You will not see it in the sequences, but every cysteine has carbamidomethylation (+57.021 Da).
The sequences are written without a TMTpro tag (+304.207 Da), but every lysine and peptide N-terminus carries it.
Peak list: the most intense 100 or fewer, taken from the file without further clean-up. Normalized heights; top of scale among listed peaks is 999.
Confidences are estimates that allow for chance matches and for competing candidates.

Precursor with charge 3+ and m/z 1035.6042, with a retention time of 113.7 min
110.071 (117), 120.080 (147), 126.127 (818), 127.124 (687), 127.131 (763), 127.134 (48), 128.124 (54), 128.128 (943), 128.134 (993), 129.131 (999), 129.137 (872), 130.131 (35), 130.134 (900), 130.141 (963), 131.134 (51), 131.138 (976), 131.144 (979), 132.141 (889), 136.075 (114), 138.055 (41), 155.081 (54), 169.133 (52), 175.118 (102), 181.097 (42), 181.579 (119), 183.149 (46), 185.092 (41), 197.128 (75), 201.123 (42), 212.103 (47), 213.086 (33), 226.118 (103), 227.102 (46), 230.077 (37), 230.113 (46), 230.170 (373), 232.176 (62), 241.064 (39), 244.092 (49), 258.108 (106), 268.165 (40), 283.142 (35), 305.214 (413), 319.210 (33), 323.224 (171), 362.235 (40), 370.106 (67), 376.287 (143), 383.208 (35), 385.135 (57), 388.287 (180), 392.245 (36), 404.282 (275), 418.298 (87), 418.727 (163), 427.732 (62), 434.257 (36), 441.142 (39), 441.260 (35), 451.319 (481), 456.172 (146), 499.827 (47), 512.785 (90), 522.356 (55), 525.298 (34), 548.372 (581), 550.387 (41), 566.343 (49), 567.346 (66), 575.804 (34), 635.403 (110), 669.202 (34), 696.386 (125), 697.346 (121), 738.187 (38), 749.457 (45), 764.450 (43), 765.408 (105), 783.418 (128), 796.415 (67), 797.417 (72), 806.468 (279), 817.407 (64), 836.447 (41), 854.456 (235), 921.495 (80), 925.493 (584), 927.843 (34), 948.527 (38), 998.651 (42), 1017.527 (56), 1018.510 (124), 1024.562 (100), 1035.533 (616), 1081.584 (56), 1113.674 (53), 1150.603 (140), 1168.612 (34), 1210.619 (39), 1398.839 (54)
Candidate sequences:
1) VYESAAVGSVVLQVTALDKDK	very strong
Chemical formula: C121[13C]21H237N27[15N]6O42; Share of listed intensity explained: 72%; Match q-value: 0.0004; Observed mass: 3103.791 Da; Residues the ladder does not order: V10-Q13, T15-L17
Marked peaks: reporter ion (129.131); reporter ion (128.134); reporter ion (131.144); reporter ion (131.138); reporter ion (130.141); reporter ion (128.128); reporter ion (130.134); reporter ion (132.141); reporter ion (129.137); reporter ion (126.127); reporter ion (127.131); reporter ion (127.124); b6 (925.493); y1 (451.319); tag ion (305.214); b1 (404.282); b5 (854.456); a1 (376.287); b9-H2O (1150.603); b4 (783.418); b3 (696.386); Imm-Y (136.075); b4-H2O (765.408); b7 (1024.562); b2 (567.346); b8 (1081.584); reporter ion (128.124); y7 (1398.839); y4 (1113.674); reporter ion (131.134); y2 (566.343); reporter ion (127.134); int(SAA-H2O) (212.103); y3^2 (499.827); int(SAA) (230.113); y8^2 (749.457); y3 (998.651); b5-H2O (836.447); reporter ion (130.131); b9 (1168.612)

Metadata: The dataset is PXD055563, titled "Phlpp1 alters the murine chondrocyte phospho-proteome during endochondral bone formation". This sample is of Mus musculus origin. Sample details: material: chondrocytes; extract: total protein (unenriched); fraction: 01. Proteins were proteolysed with trypsin. MS used: Orbitrap Fusion Lumos.